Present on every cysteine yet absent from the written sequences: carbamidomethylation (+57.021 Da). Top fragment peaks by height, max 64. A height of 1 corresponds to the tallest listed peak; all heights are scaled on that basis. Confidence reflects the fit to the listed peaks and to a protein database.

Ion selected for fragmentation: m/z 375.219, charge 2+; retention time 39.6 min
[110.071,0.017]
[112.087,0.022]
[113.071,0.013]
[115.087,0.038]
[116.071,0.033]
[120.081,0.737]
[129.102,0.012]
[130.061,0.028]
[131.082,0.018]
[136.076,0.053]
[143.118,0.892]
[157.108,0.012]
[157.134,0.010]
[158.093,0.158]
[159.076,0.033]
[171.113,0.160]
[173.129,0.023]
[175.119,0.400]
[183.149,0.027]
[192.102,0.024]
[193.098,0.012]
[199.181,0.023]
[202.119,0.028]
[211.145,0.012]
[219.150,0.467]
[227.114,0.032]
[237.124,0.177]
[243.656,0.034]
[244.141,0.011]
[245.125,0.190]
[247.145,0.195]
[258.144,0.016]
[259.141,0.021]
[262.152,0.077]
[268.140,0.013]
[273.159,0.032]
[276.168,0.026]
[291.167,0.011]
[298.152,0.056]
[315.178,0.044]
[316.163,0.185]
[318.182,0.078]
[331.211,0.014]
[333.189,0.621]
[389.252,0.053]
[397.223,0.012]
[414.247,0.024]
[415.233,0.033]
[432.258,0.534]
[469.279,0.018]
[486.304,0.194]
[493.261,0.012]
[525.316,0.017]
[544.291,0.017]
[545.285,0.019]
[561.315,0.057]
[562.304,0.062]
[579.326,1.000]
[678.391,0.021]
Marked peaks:
  112.087 Imm-R-NH3
  120.081 Imm-F
  131.082 internal AS-CO
  143.118 a2
  157.108 y1-H2O
  158.093 y1-NH3
  159.076 internal AS
  171.113 b2
  175.119 y1
  219.150 internal VF-CO
  244.141 y2-H2O
  245.125 y2-NH3
  247.145 internal VF
  258.144 internal VAS
  262.152 y2
  315.178 y3-H2O
  316.163 y3-NH3
  318.182 b3
  333.189 y3
  414.247 y4-H2O
  415.233 y4-NH3
  432.258 y4
  561.315 y5-H2O
  562.304 y5-NH3
  579.326 y5
  678.391 y6
Possible sequences:
#1 AVFVASR (prob. 0.99)
Elemental formula: C34H56N10O9
Theoretical neutral mass: 748.4232 Da
Backbone bonds with an ion: 6 of 6
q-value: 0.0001
Source protein: Methyltransferase type 12 domain-containing protein (Rv2954c, I6X5U4)
Precursor neutral mass: 748.423 Da

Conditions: Derived from Mycobacterium tuberculosis H37Rv. Digestion: trypsin. The instrument was Orbitrap Eclipse.